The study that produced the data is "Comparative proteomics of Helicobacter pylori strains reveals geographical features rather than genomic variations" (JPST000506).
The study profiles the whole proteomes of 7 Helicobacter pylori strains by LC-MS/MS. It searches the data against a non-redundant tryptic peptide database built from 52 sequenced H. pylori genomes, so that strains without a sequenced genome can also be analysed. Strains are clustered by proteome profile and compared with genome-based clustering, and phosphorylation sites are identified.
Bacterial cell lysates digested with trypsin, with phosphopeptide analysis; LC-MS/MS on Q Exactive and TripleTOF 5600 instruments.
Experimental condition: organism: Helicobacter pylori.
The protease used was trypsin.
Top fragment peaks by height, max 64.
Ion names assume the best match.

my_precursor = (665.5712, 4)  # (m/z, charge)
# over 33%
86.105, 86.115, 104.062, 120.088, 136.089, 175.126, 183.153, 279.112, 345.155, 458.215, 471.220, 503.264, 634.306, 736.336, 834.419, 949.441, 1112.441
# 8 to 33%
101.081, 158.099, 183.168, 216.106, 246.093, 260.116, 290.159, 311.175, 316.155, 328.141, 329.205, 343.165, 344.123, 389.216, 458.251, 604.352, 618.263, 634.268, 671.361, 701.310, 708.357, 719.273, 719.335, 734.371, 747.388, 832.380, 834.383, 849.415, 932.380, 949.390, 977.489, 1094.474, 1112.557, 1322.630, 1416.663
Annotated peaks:
y3 +VDR	389.216
y4 +N	503.264
y5 +M	634.306
y6 +L	747.388
y7 +S	834.419
y8 +D	949.441
y11 +PIY	1322.630
b6	736.336
b7 +I	849.415
b8 +Q	977.489
y9-H2O	1094.474
b3-H2O	311.175
b7-NH3	832.380
b12-H2O	1416.663
Candidate: ITNEMFIQMTQPIYDSLMNVDR (likely, 70%); alternatively ITNEMFIQM[Oxidation]TQPIFDSLMNVDR (long shot, 10%); alternatively ITNEMFIQMTKPIYDSLMNVDR (long shot, 5%)
Measured neutral mass: 2658.256 Da